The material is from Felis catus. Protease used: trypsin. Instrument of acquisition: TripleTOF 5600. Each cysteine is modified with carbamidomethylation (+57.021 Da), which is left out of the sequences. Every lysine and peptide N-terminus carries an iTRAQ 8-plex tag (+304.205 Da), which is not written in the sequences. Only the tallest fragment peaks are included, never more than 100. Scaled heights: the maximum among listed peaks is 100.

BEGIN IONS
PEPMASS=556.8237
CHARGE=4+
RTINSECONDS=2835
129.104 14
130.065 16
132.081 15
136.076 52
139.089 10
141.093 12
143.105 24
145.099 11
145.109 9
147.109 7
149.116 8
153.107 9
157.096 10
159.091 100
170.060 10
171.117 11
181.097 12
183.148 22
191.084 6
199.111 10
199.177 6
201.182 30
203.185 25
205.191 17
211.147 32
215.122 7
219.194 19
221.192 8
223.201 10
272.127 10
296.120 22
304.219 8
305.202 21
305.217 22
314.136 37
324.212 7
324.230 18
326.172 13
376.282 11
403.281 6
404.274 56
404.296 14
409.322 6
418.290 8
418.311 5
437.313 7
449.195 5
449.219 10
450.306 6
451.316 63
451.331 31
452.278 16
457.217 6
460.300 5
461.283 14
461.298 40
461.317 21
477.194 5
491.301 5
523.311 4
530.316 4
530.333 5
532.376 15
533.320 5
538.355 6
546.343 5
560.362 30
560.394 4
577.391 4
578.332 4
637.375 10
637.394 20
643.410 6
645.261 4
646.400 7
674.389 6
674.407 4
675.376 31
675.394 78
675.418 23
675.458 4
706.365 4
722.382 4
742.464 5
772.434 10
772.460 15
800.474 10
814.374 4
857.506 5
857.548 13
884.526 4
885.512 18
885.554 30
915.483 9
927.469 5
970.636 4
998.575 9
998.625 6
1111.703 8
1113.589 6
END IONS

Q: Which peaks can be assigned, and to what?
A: Imm-Y 136.076, Imm-W 159.091, int PTD-H2O 296.120, int PTD 314.136, int DPL 326.172, a1 376.282, b1 404.274, int PLII 437.313, y1 451.316, b2 461.298, int PTDY 477.194, a3 532.376, b3 560.362, y2 637.394, b4 675.394, b5 772.460, y3 800.474, y4 915.483, b7 998.625, b8 1111.703, y6 1113.589

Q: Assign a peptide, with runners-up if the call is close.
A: VGVDPLIIPTDYWK
Confidence in the match: 99%
Competing matches: none

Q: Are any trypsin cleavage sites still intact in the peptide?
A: Missed cleavages: none.

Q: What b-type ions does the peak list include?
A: b1, b2, b3, b4, b5, b7 and b8.

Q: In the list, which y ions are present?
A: y1, y2, y3, y4 and y6.